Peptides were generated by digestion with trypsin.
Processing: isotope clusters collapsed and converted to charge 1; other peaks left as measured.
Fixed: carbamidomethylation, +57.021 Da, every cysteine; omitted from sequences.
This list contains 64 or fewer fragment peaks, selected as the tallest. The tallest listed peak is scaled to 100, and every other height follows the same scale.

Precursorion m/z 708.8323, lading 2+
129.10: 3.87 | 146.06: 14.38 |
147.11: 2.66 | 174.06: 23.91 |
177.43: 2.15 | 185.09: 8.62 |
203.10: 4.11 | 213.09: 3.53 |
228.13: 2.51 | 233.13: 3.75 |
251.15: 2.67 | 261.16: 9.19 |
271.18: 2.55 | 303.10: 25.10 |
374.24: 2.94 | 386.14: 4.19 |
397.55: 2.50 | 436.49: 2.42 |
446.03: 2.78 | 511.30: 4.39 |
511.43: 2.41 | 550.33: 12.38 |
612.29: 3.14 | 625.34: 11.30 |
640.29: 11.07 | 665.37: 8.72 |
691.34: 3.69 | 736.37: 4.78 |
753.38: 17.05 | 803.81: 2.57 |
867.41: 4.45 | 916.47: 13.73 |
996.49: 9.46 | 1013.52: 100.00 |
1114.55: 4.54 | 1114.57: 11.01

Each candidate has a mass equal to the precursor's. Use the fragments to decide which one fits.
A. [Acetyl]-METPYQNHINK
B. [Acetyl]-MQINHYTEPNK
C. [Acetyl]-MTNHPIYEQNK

Chosen: A ([Acetyl]-METPYQNHINK).

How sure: 0.99
Peak assignments: {"y1": 147.11, "y2": 261.16, "y3": 374.24, "y4": 511.30, "y5": 625.34, "y7": 916.47, "y8": 1013.52, "y9": 1114.57, "b1": 174.06, "b2": 303.10, "y1-18": 129.10, "y6-17": 736.37, "y8-17": 996.49, "b3-18": 386.14, "a1": 146.06, "IN internal": 228.13, "PYQNH internal": 640.29}